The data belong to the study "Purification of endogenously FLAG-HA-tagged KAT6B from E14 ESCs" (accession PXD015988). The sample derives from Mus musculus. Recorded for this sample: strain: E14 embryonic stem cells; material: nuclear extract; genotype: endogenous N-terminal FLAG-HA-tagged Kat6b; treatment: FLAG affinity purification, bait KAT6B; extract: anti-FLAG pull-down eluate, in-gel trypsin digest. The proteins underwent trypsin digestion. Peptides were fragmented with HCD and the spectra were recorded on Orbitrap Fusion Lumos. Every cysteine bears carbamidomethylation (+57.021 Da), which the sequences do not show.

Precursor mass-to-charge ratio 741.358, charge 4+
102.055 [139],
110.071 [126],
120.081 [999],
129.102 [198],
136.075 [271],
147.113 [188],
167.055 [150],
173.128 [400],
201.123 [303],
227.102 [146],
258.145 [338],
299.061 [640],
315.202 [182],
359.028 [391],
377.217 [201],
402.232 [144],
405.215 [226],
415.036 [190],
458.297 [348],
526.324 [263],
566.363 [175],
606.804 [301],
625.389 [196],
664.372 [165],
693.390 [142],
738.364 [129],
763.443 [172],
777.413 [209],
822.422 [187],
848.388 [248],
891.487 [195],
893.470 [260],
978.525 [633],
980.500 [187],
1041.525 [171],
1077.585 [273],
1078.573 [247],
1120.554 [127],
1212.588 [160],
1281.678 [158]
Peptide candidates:
#1 DKENTGVLHAFPPCEFSQQFLDSPAK (fairly confident)
Modified residues: only the fixed ones
Chemical formula: C132H196N34O42S
Calculated monoisotopic mass: 2961.3967 Da
Bond coverage: 7 of 25
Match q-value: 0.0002
Protein: RNA-binding protein 15 (Rbm15, Q0VBL3)
Location: 914-939
Species: Mus musculus
Measured neutral mass: 2961.403 Da
Explained peaks:
102.055 [139] immonium E,
110.071 [126] immonium H,
120.081 [999] immonium F,
129.102 [198] y1-H2O,
136.075 [271] unassigned,
147.113 [188] y1,
167.055 [150] unassigned,
173.128 [400] unassigned,
201.123 [303] y2-NH3,
227.102 [146] b2-NH3,
258.145 [338] TGV internal,
299.061 [640] unassigned,
315.202 [182] y3,
359.028 [391] unassigned,
377.217 [201] unassigned,
402.232 [144] y4,
405.215 [226] unassigned,
415.036 [190] unassigned,
458.297 [348] unassigned,
526.324 [263] unassigned,
566.363 [175] unassigned,
606.804 [301] b11++,
625.389 [196] unassigned,
664.372 [165] unassigned,
693.390 [142] unassigned,
738.364 [129] unassigned,
763.443 [172] unassigned,
777.413 [209] y7,
822.422 [187] unassigned,
848.388 [248] b15++,
891.487 [195] unassigned,
893.470 [260] unassigned,
978.525 [633] unassigned,
980.500 [187] unassigned,
1041.525 [171] unassigned,
1077.585 [273] unassigned,
1078.573 [247] unassigned,
1120.554 [127] y10,
1212.588 [160] b11,
1281.678 [158] unassigned